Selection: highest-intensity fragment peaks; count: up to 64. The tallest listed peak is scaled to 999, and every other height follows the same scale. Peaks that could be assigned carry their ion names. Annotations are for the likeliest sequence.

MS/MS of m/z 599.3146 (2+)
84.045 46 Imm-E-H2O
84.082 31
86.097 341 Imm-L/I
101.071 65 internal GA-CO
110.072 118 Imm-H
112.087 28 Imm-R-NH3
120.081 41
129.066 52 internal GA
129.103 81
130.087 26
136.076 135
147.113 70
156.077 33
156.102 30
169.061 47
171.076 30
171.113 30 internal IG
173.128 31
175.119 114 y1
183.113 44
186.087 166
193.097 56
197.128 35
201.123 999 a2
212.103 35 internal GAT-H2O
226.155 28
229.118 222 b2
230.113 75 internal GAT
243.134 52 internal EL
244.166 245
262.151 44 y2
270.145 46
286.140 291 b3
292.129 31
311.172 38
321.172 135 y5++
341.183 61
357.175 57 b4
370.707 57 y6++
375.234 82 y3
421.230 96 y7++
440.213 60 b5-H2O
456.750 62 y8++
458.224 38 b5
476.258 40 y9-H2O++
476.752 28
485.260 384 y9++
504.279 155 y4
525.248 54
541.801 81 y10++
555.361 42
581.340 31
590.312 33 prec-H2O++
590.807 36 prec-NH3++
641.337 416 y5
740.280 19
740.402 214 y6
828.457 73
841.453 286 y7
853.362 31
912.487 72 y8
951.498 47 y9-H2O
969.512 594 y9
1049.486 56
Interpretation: DIGATVHELSR
Certainty: confident
Other contenders: none close
Precursor mass error: -0.3 ppm
Matched intensity: 77%
Order not fixed by the main ion series: none

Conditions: This one is from Homo sapiens. Experimental condition: run type: fraction series; strain: Hep3B; material: cells; health: hepatocellular carcinoma; method: Q Exactive, data-dependent LC-MS/MS; fraction: fraction 2. Fragmentation was done with HCD.